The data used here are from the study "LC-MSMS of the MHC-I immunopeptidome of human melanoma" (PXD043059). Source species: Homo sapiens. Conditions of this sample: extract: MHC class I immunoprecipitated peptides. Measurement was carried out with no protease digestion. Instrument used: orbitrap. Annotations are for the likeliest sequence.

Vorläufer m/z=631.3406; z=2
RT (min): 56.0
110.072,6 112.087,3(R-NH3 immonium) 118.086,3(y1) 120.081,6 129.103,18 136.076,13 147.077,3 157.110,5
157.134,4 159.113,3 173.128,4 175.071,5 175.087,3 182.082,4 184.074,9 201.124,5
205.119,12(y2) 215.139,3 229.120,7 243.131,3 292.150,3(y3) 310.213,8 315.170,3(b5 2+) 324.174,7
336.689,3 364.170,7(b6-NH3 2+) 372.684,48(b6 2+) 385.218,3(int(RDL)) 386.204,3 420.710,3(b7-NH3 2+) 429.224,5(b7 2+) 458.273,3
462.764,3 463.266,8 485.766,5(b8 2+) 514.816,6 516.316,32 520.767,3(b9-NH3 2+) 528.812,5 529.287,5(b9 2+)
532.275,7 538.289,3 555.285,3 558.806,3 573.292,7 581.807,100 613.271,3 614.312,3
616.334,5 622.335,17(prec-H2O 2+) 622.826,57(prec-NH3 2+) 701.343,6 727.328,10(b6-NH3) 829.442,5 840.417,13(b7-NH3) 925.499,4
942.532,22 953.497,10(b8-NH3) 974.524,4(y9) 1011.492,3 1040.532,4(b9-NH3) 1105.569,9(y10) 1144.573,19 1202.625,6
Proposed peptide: RMANRDLLSSV, 99%
Explained intensity: 37%
Bonds covered: 8 of 10
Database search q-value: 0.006
Taxon: Homo sapiens
Residues whose order the peaks leave open: A3-R5